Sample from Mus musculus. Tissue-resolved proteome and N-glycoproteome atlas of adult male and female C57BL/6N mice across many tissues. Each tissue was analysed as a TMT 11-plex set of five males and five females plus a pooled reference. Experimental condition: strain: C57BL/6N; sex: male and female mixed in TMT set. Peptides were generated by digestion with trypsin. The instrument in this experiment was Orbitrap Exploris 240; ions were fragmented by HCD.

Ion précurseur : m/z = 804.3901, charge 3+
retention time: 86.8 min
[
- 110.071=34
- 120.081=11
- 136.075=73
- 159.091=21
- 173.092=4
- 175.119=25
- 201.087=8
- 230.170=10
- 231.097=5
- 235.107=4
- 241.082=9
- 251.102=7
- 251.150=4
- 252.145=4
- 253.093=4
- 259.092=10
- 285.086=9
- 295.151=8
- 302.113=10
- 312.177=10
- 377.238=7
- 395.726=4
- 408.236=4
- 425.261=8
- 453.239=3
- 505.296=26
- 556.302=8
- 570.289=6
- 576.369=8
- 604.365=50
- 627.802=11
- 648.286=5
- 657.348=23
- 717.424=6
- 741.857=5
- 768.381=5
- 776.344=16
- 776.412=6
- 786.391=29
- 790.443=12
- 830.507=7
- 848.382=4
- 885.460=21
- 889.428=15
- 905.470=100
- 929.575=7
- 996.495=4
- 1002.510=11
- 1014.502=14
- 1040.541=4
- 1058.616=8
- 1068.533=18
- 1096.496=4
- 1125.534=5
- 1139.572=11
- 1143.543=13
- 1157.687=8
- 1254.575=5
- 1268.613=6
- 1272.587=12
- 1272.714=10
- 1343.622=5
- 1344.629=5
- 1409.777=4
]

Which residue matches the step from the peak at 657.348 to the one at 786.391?
The separation is 129.043, consistent with glutamate (E) at residue mass 129.043.

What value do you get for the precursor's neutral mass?
Subtract 1.00728 from the m/z and multiply the result by 3: 2410.148 Da.

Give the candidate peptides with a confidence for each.
[+229.1629]-FQVWDYAEEEVETMLHR, probability 99%

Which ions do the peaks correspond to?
[(110.07, "imm(H)"), (120.08, "imm(F)"), (136.08, "imm(Y)"), (159.09, "imm(W)"), (173.09, "internal AE-CO"), (175.12, "y1"), (201.09, "internal AE"), (230.17, "intact tag"), (231.10, "internal ET"), (235.11, "internal YA"), (241.08, "internal EE-H2O"), (251.15, "internal LH"), (259.09, "internal EE"), (295.15, "y2-NH3"), (302.11, "internal WD"), (312.18, "y2"), (377.24, "b1"), (408.24, "y3-NH3"), (425.26, "y3"), (505.30, "b2"), (556.30, "y4"), (576.37, "a3"), (604.37, "b3"), (657.35, "y5"), (768.38, "y6-H2O"), (786.39, "y6"), (790.44, "b4"), (885.46, "y7"), (905.47, "b5"), (996.50, "y8-H2O"), (1014.50, "y8"), (1040.54, "a6"), (1068.53, "b6"), (1125.53, "y9-H2O"), (1139.57, "b7"), (1143.54, "y9"), (1254.58, "y10-H2O"), (1268.61, "b8"), (1272.59, "y10"), (1343.62, "y11"), (1344.63, "y11 isotope")]

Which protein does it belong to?
5-hydroxymethyl-dUMP N-hydrolase (Dnph1, Q80VJ3), residues 129 to 145.